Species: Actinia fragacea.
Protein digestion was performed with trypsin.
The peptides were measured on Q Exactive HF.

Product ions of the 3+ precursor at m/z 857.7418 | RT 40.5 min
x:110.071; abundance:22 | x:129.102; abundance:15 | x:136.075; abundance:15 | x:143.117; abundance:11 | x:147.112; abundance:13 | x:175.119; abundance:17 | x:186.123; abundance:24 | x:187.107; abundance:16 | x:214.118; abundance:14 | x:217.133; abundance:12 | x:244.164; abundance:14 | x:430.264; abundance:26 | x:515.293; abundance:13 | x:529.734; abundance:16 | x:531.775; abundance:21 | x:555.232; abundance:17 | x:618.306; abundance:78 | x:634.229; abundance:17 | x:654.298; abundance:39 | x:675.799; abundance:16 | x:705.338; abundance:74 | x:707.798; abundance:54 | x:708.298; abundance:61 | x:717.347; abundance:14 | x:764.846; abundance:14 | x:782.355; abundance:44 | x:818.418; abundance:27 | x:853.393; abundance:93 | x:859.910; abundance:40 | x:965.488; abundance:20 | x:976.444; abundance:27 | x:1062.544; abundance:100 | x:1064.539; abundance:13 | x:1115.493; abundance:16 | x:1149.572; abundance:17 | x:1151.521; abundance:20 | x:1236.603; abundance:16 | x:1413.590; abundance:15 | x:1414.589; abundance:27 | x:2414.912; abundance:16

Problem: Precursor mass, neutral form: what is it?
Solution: A neutral mass of 2570.204 Da follows from (m/z − 1.00728) × 3.

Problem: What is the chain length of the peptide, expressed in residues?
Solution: Length: 27 residues.

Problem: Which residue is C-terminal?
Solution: Lysine, K.

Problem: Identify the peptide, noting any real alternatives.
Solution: {"AMHSAGVQAPGSGPSSSPFLSPSSAEK": 0.99}

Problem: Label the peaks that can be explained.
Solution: 147.112 (y1), 618.306 (y6), 705.338 (y7), 818.418 (y8), 965.488 (y9), 1062.544 (y10), 531.775 (y10++), 1149.572 (y11), 1236.603 (y12), 859.910 (y18++), 555.232 (b6), 654.298 (b7), 782.355 (b8), 853.393 (b9), 1151.521 (b13), 129.102 (y1-H2O), 110.071 (H immonium)

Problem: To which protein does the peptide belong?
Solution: Titin-like isoform X3 (LOC116288075, A0A6P8HDK5, Actinia tenebrosa), residues 14712 to 14738.